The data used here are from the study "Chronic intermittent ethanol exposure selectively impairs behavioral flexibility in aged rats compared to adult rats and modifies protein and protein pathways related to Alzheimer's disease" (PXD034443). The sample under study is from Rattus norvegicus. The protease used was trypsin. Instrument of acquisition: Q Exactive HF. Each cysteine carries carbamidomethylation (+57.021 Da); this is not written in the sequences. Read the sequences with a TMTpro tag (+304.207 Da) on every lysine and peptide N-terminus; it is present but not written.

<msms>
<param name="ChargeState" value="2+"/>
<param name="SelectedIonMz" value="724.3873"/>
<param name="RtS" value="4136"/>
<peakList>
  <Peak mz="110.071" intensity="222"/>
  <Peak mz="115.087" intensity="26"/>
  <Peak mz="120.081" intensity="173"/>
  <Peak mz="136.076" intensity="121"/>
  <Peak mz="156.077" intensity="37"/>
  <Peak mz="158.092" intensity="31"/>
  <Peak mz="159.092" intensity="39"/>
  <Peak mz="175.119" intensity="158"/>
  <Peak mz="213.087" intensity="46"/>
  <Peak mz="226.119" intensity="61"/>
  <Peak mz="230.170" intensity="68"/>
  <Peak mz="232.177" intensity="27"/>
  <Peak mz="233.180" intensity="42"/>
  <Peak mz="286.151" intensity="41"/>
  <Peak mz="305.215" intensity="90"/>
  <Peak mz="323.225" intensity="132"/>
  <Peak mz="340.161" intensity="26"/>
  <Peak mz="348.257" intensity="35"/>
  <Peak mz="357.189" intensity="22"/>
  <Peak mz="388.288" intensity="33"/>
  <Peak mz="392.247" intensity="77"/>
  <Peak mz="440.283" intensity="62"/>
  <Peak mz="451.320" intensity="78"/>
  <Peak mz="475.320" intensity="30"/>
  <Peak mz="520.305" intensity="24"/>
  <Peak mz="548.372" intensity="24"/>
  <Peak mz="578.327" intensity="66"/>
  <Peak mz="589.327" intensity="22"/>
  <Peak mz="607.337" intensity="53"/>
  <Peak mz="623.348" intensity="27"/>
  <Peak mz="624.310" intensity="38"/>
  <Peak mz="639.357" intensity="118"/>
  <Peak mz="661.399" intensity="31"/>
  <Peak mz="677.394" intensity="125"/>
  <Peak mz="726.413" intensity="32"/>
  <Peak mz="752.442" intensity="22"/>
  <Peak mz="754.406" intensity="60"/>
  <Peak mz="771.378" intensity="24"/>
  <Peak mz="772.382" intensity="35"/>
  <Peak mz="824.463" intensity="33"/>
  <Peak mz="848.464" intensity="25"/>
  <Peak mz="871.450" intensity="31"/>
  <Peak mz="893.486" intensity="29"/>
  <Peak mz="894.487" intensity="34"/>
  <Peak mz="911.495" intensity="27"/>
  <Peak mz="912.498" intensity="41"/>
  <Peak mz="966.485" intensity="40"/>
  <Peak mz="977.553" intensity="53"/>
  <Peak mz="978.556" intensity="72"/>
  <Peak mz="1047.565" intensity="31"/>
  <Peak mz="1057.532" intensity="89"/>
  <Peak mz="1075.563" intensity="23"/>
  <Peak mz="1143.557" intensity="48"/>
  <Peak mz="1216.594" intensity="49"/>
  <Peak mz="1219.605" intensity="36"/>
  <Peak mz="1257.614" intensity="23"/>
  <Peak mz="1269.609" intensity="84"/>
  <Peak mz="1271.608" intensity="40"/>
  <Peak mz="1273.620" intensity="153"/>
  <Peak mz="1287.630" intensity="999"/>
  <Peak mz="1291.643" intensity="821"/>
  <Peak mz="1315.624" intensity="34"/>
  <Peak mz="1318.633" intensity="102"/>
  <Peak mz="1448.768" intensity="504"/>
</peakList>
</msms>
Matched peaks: imm. F = 120.081; imm. Y = 136.076; y1-NH3 = 158.092; imm. W = 159.092; y1 = 175.119; y2-NH3 = 286.151; whole tag = 305.215; y3-NH3 = 357.189; b1 = 392.247; b2 = 578.327; y5 = 624.310; b3 = 677.394; y6 = 771.378; b4 = 824.463; b5-H2O = 893.486; b5 = 911.495
Putative peptide: SWVFSYAQR (99%)
Chemical formula: C62[13C]7H99N15[15N]2O17 | Error: +1.4 ppm | Organism: Rattus norvegicus | Measured neutral mass: 1446.760 Da | Stretches of unproven order: Y6-Q8